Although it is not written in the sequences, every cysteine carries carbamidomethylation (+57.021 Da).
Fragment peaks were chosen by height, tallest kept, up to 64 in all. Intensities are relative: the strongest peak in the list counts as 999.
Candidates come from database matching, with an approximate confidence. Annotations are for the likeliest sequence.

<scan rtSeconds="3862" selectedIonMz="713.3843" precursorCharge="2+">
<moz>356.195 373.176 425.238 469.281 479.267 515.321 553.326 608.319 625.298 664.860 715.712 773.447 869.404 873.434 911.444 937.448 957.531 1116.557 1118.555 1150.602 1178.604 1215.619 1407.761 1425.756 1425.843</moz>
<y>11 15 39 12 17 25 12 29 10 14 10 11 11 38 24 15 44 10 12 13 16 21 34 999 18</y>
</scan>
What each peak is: {"425.238": "b(4)", "515.321": "y(5)", "553.326": "b(5)", "608.319": "y(11)^2+", "664.860": "y(12)^2+", "873.434": "y(8)", "911.444": "b(8)", "1116.557": "y(10)", "1178.604": "b(11)", "1215.619": "y(11)", "1425.756": "precursor"}
Putative IDs:
1. PLVDKEDNPGLTK, probability 0.99
Modifications: none
Precursor error: +2.1 ppm
Matched intensity: 84%
Bonds covered: 7 of 12
Protein match: Phosphatidylcholine 1-acylhydrolase (SAMN05444388_10277, A0A1M5IGF8)
Residues: 173-185
Precursor neutral mass: 1424.754 Da
Peptide ends: one end was not made by the enzyme
Residues the ladder does not order: E6-N8, P9-L11, T12-K13

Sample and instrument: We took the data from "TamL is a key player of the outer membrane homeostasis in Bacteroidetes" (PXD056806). Sample from Flavobacterium johnsoniae. The digestion used trypsin. Acquisition was done on timsTOF Pro.